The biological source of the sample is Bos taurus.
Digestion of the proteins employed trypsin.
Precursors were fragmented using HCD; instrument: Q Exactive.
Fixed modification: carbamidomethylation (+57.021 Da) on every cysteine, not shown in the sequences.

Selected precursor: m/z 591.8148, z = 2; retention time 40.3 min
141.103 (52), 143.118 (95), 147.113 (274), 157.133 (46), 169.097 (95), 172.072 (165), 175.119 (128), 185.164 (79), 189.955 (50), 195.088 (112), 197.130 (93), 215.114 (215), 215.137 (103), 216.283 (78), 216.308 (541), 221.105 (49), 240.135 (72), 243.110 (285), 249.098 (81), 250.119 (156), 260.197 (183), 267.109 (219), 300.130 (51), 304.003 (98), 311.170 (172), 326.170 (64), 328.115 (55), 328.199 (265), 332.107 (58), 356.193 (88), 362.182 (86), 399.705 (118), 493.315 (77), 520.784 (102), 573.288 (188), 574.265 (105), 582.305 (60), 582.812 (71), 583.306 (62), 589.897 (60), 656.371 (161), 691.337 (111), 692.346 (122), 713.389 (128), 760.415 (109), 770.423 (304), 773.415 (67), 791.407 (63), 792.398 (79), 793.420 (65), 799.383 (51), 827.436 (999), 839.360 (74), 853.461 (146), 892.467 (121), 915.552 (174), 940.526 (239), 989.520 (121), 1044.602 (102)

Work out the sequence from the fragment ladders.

Precursor m/z 591.8148, charge 2+, neutral mass 1181.615 Da.

y ions read from the C-terminal end; the starting point is water plus a proton (19.018):
y1 175.119: +156.101 = R
y ion 656.371: +481.252 = unidentified residues
y ion 713.389: +57.018 = G
y ion 770.423: +57.034 = G
y ion 827.436: +57.013 = G
y ion 940.526: +113.090 = L/I
From the last y ion up to MH+: 242.10 = possibly N + Q (order not shown)

The b series goes from the N-terminus, and its starting value is a proton (1.007):
b ion 172.072: +171.065 = possibly G + N (order not shown)
b ion 243.110: +71.038 = A
b ion 356.193: +113.083 = L/I

What the steps support is (171.065 Da)ALGGG(481.252 Da)R; they leave the rest open. L stands for leucine or isoleucine, which have the same mass.

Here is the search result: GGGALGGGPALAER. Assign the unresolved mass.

GGG weighs 171.064, for the gap of 171.065.
PALAE weighs 481.254, for the gap of 481.252.
The peptide's calculated mass is 1181.615 Da.

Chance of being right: 0.99
Fragment annotation: [(827.44, "y9"), (770.42, "y8"), (243.11, "b4"), (328.20, "a5"), (940.53, "y10"), (215.11, "a4"), (172.07, "b3"), (656.37, "y6"), (713.39, "y7"), (175.12, "y1"), (356.19, "b5"), (582.81, "precursor-H2O++"), (583.31, "precursor-NH3++")]